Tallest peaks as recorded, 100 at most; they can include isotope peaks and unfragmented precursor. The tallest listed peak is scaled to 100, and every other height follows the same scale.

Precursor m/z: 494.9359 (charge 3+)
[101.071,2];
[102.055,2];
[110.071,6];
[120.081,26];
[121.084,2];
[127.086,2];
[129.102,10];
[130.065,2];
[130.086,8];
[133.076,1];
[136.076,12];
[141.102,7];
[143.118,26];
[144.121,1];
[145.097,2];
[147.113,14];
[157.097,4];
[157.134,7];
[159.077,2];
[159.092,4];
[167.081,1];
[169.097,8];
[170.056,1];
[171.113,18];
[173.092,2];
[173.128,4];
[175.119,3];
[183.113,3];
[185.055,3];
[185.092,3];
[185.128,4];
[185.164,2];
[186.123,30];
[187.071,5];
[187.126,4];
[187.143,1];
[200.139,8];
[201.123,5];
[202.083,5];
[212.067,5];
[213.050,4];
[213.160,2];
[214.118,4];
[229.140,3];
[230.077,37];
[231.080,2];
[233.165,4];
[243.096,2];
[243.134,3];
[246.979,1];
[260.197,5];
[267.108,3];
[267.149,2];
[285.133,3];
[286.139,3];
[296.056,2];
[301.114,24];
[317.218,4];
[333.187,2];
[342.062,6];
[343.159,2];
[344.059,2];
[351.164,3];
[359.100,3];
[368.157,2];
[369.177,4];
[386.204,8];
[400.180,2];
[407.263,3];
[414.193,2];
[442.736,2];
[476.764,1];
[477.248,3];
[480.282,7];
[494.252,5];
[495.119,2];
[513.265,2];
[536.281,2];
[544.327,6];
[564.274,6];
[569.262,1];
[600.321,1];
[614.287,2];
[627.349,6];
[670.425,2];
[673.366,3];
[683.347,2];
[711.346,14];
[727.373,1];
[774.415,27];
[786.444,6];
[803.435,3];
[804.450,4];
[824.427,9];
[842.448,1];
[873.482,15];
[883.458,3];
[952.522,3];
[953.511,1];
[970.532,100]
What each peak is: y1 = 147.113 | y2 = 260.197 | y3 = 407.263 | y4 = 544.327 | y5 = 673.366 | y6 = 786.444 | y7 = 873.482 | y8 = 970.532 | b2 = 171.113 | b3 = 286.139 | b4 = 400.180 | b5 = 513.265 | y1-H2O = 129.102 | y1-NH3 = 130.086 | y8-H2O = 952.522 | y8-NH3 = 953.511 | y8-H2O++ = 476.764 | a2 = 143.118 | internal ADN = 301.114 | internal DNI = 343.159 | internal PSLEH = 564.274 | internal PSLEHF = 711.346 | imm. E = 102.055 | imm. H = 110.071 | imm. F = 120.081 | imm. F iso1 = 121.084 | a2 iso1 = 144.121
Call: VADNIPSLEHFLK - near certain, 99%
Mods: none | Molecular formula: C68H107N17O20 | Calculated monoisotopic mass: 1481.7878 Da | Error: -1.3 ppm | Intensity explained: 48% | Cleavages seen: 11 of 12 | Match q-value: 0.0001 | From protein: Titin isoform X1 (ttn.2, A0AC58GHF7) | Protein's organism: Danio rerio | Order not fixed by the main ion series: V1-A2

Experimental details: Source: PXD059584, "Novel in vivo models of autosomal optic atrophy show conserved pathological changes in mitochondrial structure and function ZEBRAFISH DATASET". Organism of origin: Danio rerio. Conditions of this sample: material: larval heads. Digestion was done with trypsin. MS used: Q Exactive. Charge deconvolution was applied to those fragments whose charge was readable.